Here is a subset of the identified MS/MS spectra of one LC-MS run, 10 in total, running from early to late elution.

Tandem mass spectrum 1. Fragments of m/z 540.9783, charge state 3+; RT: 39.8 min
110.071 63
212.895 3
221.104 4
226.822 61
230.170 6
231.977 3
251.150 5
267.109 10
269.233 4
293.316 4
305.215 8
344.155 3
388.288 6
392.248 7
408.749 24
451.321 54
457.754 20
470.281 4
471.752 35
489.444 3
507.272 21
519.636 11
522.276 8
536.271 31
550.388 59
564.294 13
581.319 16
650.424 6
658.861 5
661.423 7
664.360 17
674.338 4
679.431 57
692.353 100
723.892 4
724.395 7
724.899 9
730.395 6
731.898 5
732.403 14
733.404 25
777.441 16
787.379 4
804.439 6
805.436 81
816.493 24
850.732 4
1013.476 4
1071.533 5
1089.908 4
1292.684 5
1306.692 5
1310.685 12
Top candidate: (+304.21)-SDGQLHEVK(+304.21)
Match probability: 0.99
Formula: C58[13C]14H119N15[15N]4O22
Precursor error: +0.2 ppm
Ions assigned:
| m/z | ion |
|---|---|
| 451.321 | y1 |
| 550.388 | y2 |
| 679.431 | y3 |
| 816.493 | y4 |
| 408.749 | y4^2+ |
| 392.248 | b1 |
| 507.272 | b2 |
| 564.294 | b3 |
| 692.353 | b4 |
| 805.436 | b5 |
| 471.752 | b6^2+ |
| 1071.533 | b7 |
| 536.271 | b7^2+ |
| 661.423 | y3-H2O |
| 674.338 | b4-H2O |
| 664.360 | a4 |
| 777.441 | a5 |
| 251.150 | internal LH |
| 267.109 | internal HE |
| 110.071 | imm H |
| 305.215 | tag ion |

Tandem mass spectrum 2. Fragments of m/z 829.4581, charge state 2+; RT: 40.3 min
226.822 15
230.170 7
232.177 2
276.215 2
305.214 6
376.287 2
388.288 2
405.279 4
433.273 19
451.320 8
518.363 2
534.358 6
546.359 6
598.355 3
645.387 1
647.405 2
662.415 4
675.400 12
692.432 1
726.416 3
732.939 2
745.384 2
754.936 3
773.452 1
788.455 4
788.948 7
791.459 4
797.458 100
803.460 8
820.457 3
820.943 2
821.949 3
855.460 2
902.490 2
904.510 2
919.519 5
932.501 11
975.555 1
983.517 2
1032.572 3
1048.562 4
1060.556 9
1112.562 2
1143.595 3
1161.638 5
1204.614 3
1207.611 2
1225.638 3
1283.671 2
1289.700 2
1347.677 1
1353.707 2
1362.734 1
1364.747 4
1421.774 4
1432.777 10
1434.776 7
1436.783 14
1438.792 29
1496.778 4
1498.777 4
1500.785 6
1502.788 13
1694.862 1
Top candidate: (+304.21)-QLEQEQM(+15.99)K(+304.21)
Match probability: 0.99
Formula: C58[13C]14H122N14[15N]4O23S
Precursor error: +0.9 ppm
Ions assigned:
| m/z | ion |
|---|---|
| 451.320 | y1 |
| 598.355 | y2 |
| 726.416 | y3 |
| 855.460 | y4 |
| 983.517 | y5 |
| 1112.562 | y6 |
| 1225.638 | y7 |
| 433.273 | b1 |
| 546.359 | b2 |
| 675.400 | b3 |
| 803.460 | b4 |
| 932.501 | b5 |
| 1060.556 | b6 |
| 534.358 | y2-CH4SO |
| 662.415 | y3-CH4SO |
| 791.459 | y4-CH4SO |
| 919.519 | y5-CH4SO |
| 1048.562 | y6-CH4SO |
| 1161.638 | y7-CH4SO |
| 1143.595 | b7-CH4SO |
| 405.279 | a1 |
| 518.363 | a2 |
| 647.405 | a3 |
| 904.510 | a5 |
| 1032.572 | a6 |
| 797.458 | prec-CH4SO^2+ |
| 820.457 | prec-H2O^2+ |
| 820.943 | prec-NH3^2+ |
| 305.214 | tag ion |

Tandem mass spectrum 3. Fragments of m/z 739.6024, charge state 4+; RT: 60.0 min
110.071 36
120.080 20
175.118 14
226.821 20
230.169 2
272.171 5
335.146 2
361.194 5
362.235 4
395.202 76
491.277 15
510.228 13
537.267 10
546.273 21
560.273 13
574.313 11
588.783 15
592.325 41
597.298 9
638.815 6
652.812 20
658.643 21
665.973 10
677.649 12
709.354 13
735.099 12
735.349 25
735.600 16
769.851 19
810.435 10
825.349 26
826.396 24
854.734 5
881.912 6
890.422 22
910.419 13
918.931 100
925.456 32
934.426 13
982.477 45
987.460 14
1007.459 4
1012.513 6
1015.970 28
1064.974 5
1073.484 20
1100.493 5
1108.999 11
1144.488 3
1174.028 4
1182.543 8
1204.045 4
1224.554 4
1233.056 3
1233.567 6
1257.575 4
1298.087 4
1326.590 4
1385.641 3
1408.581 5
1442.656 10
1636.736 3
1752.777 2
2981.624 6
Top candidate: (+304.21)-GETFADGHGQLLNTNRDWEDGYR
Match probability: 0.99
Formula: C121[13C]7H188N36[15N]2O43
Precursor error: -2.1 ppm
Ions assigned:
| m/z | ion |
|---|---|
| 175.118 | y1 |
| 395.202 | y3 |
| 510.228 | y4 |
| 825.349 | y6 |
| 769.851 | y12^2+ |
| 826.396 | y13^2+ |
| 890.422 | y14^2+ |
| 918.931 | y15^2+ |
| 987.460 | y16^2+ |
| 658.643 | y16^3+ |
| 1015.970 | y17^2+ |
| 677.649 | y17^3+ |
| 1073.484 | y18^2+ |
| 1108.999 | y19^2+ |
| 1182.543 | y20^2+ |
| 1233.056 | y21^2+ |
| 362.235 | b1 |
| 491.277 | b2 |
| 592.325 | b3 |
| 810.435 | b5 |
| 925.456 | b6 |
| 982.477 | b7 |
| 560.273 | b8^2+ |
| 588.783 | b9^2+ |
| 652.812 | b10^2+ |
| 709.354 | b11^2+ |
| 1408.581 | y11-NH3 |
| 881.912 | y14-NH3^2+ |
| 910.419 | y15-NH3^2+ |
| 1007.459 | y17-NH3^2+ |
| 1064.974 | y18-NH3^2+ |
| 1100.493 | y19-NH3^2+ |
| 1174.028 | y20-NH3^2+ |
| 1224.554 | y21-NH3^2+ |
| 574.313 | b3-H2O |
| 735.099 | prec-H2O^4+ |
| 735.349 | prec-NH3^4+ |
| 110.071 | imm H |
| 120.080 | imm F |
| 735.600 | prec-NH3^4+ isotope |
| 1233.567 | y21^2+ isotope |

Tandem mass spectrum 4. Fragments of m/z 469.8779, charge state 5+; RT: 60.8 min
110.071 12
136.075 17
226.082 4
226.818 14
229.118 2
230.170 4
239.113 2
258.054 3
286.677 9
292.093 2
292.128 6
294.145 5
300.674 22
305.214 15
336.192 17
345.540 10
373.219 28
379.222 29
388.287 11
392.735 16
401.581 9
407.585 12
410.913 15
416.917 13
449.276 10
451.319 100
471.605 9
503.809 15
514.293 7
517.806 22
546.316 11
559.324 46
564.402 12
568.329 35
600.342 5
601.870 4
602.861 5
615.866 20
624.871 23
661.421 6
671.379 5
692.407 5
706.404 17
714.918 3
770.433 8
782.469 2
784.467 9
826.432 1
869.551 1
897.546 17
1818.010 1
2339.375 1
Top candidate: (+304.21)-TGHALLHTLYQQNLK(+304.21)
Match probability: 0.99
Formula: C94[13C]14H175N25[15N]4O28
Precursor error: +0.8 ppm
Ions assigned:
| m/z | ion |
|---|---|
| 451.319 | y1 |
| 564.402 | y2 |
| 600.342 | b3 |
| 300.674 | b3^2+ |
| 671.379 | b4 |
| 336.192 | b4^2+ |
| 784.467 | b5 |
| 392.735 | b5^2+ |
| 897.546 | b6 |
| 449.276 | b6^2+ |
| 517.806 | b7^2+ |
| 345.540 | b7^3+ |
| 568.329 | b8^2+ |
| 379.222 | b8^3+ |
| 624.871 | b9^2+ |
| 416.917 | b9^3+ |
| 706.404 | b10^2+ |
| 770.433 | b11^2+ |
| 661.421 | y3-NH3 |
| 559.324 | b8-H2O^2+ |
| 615.866 | b9-H2O^2+ |
| 869.551 | a6 |
| 239.113 | internal HT |
| 292.128 | internal YQ |
| 110.071 | imm H |
| 136.075 | imm Y |
| 305.214 | tag ion |

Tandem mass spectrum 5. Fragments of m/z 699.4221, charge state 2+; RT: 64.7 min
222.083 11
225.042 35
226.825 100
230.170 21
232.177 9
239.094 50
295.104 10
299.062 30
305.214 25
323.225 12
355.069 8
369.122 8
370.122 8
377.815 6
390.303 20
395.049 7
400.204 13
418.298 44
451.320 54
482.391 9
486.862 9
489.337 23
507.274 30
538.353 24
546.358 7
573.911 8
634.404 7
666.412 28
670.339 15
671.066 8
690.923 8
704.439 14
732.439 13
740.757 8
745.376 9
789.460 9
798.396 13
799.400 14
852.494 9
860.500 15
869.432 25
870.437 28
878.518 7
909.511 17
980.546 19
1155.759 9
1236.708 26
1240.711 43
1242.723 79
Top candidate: (+304.21)-LAGWGASK(+304.21)
Match probability: 0.99
Formula: C52[13C]14H106N12[15N]4O16
Precursor error: -2.0 ppm
Ions assigned:
| m/z | ion |
|---|---|
| 451.320 | y1 |
| 538.353 | y2 |
| 666.412 | y4 |
| 852.494 | y5 |
| 909.511 | y6 |
| 980.546 | y7 |
| 418.298 | b1 |
| 489.337 | b2 |
| 546.358 | b3 |
| 732.439 | b4 |
| 789.460 | b5 |
| 860.500 | b6 |
| 390.303 | a1 |
| 704.439 | a4 |
| 305.214 | tag ion |

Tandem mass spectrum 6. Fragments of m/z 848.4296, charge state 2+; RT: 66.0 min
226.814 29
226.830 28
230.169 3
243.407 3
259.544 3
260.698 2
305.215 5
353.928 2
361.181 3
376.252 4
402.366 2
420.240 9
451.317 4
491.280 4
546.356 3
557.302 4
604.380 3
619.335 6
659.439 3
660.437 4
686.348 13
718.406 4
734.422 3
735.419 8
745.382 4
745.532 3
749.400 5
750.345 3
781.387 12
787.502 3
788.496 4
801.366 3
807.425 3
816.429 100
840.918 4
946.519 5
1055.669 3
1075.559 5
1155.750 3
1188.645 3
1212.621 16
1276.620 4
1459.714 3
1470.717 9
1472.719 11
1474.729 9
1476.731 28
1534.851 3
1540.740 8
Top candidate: (+304.21)-DAQVLDELM(+15.99)GER
Match probability: 0.90
Formula: C64[13C]7H119N17[15N]2O26S
Precursor error: -1.4 ppm
Ions assigned:
| m/z | ion |
|---|---|
| 361.181 | y3 |
| 750.345 | y6 |
| 1276.620 | y11 |
| 420.240 | b1 |
| 491.280 | b2 |
| 619.335 | b3 |
| 718.406 | b4 |
| 946.519 | b6 |
| 1075.559 | b7 |
| 1188.645 | b8 |
| 557.302 | y5-CH4SO |
| 686.348 | y6-CH4SO |
| 1212.621 | y11-CH4SO |
| 816.429 | prec-CH4SO^2+ |
| 305.215 | tag ion |

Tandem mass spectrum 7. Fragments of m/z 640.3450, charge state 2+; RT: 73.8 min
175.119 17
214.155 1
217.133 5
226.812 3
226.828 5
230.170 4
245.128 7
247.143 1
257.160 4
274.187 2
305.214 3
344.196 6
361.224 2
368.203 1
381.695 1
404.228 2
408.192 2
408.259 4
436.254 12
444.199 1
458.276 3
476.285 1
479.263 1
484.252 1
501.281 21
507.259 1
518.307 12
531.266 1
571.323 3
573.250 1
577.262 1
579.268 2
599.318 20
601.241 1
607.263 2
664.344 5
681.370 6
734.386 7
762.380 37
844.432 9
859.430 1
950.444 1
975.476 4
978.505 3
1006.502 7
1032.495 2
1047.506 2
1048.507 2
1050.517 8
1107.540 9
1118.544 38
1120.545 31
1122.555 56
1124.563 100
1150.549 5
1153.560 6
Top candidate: (+304.21)-MYYPFVR
Match probability: 0.99
Formula: C56[13C]7H91N11[15N]2O13S
Precursor error: -0.1 ppm
Ions assigned:
| m/z | ion |
|---|---|
| 175.119 | y1 |
| 274.187 | y2 |
| 518.307 | y4 |
| 681.370 | y5 |
| 844.432 | y6 |
| 436.254 | b1 |
| 599.318 | b2 |
| 762.380 | b3 |
| 859.430 | b4 |
| 1006.502 | b5 |
| 257.160 | y2-NH3 |
| 404.228 | y3-NH3 |
| 501.281 | y4-NH3 |
| 664.344 | y5-NH3 |
| 408.259 | a1 |
| 571.323 | a2 |
| 734.386 | a3 |
| 978.505 | a5 |
| 344.196 | internal PFV |
| 408.192 | internal YPF |
| 507.259 | internal YPFV |
| 305.214 | tag ion |

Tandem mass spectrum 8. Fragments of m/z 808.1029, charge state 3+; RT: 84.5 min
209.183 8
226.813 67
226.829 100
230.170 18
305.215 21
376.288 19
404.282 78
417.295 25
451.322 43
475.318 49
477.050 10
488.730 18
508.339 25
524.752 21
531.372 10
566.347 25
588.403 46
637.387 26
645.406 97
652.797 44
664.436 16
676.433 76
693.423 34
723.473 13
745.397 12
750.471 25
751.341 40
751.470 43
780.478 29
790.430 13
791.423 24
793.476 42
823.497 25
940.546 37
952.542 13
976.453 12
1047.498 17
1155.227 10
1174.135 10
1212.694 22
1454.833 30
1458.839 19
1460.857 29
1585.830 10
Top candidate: (+304.21)-SEDDPQAQELAALIADK(+304.21)
Match probability: 0.90
Formula: C92[13C]14H174N22[15N]4O37
Precursor error: -0.6 ppm
Ions assigned:
| m/z | ion |
|---|---|
| 451.322 | y1 |
| 566.347 | y2 |
| 637.387 | y3 |
| 750.471 | y4 |
| 751.341 | b4 |
| 976.453 | b6 |
| 1047.498 | b7 |
| 305.215 | tag ion |
Looks chimeric with: (+304.21)-VFLEFPAGK(+304.21), charge 2, m/z 808.49; its peaks: b3 664.436, y4 676.433, b4 793.476, y5 823.497, b5 940.546, y6 952.542, y8 1212.694

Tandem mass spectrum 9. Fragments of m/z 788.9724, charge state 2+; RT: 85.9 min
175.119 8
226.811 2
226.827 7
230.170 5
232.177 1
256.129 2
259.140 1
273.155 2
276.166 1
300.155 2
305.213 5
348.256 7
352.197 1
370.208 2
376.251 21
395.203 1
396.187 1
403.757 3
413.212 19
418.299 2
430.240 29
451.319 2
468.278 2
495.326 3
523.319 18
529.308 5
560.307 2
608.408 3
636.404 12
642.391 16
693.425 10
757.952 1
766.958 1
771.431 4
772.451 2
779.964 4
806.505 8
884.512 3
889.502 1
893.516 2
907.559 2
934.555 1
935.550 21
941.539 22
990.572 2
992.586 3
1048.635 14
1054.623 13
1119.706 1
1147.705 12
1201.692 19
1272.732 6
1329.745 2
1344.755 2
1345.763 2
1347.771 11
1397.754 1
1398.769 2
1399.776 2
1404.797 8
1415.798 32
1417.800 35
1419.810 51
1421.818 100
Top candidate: (+304.21)-AFIGLELVPGTR
Match probability: 0.99
Formula: C67[13C]7H122N16[15N]2O19
Precursor error: -0.4 ppm
Ions assigned:
| m/z | ion |
|---|---|
| 175.119 | y1 |
| 276.166 | y2 |
| 430.240 | y4 |
| 529.308 | y5 |
| 642.391 | y6 |
| 771.431 | y7 |
| 884.512 | y8 |
| 941.539 | y9 |
| 1054.623 | y10 |
| 1201.692 | y11 |
| 376.251 | b1 |
| 523.319 | b2 |
| 636.404 | b3 |
| 693.425 | b4 |
| 806.505 | b5 |
| 935.550 | b6 |
| 1048.635 | b7 |
| 1147.705 | b8 |
| 259.140 | y2-NH3 |
| 413.212 | y4-NH3 |
| 348.256 | a1 |
| 495.326 | a2 |
| 608.408 | a3 |
| 907.559 | a6 |
| 1119.706 | a8 |
| 779.964 | prec-H2O^2+ |
| 256.129 | internal PGT |
| 300.155 | internal GLE |
| 305.213 | tag ion |

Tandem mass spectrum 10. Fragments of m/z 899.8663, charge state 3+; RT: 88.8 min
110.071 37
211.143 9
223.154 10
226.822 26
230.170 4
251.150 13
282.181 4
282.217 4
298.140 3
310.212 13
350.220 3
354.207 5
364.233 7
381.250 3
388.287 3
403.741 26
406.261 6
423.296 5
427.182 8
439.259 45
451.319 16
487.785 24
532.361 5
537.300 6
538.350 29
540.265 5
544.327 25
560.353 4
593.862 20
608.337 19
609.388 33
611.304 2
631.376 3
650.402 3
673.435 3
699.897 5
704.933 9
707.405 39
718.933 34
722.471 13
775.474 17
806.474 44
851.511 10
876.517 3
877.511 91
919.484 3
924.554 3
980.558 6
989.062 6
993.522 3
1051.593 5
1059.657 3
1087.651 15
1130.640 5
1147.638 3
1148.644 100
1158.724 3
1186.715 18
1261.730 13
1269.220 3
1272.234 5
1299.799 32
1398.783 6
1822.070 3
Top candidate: (+304.21)-TMAVVAPLVLHLPAEEIASK(+304.21)
Match probability: 0.99
Formula: C111[13C]14H211N25[15N]4O33S
Precursor error: -0.9 ppm
Ions assigned:
| m/z | ion |
|---|---|
| 451.319 | y1 |
| 538.350 | y2 |
| 609.388 | y3 |
| 722.471 | y4 |
| 851.511 | y5 |
| 980.558 | y6 |
| 1051.593 | y7 |
| 1148.644 | y8 |
| 1261.730 | y9 |
| 1398.783 | y10 |
| 699.897 | y10^2+ |
| 406.261 | b1 |
| 537.300 | b2 |
| 608.337 | b3 |
| 707.405 | b4 |
| 806.474 | b5 |
| 877.511 | b6 |
| 1087.651 | b8 |
| 1186.715 | b9 |
| 1299.799 | b10 |
| 718.933 | b11^2+ |
| 775.474 | b12^2+ |
| 1130.640 | y8-H2O |
| 1059.657 | a8 |
| 1158.724 | a9 |
| 211.143 | internal PL |
| 223.154 | internal LH-CO |
| 251.150 | internal LH |
| 282.181 | internal APL |
| 298.140 | internal PAE |
| 310.212 | internal PLV |
| 350.220 | internal VLH |
| 364.233 | internal LHL |
| 381.250 | internal VAPL |
| 423.296 | internal PLVL |
| 427.182 | internal PAEE |
| 540.265 | internal PAEEI |
| 560.353 | internal PLVLH |
| 611.304 | internal PAEEIA |
| 673.435 | internal PLVLHL |
| 110.071 | imm H |

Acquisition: Peptides were generated by digestion with trypsin. Measurements were performed with Orbitrap Fusion Lumos as the instrument.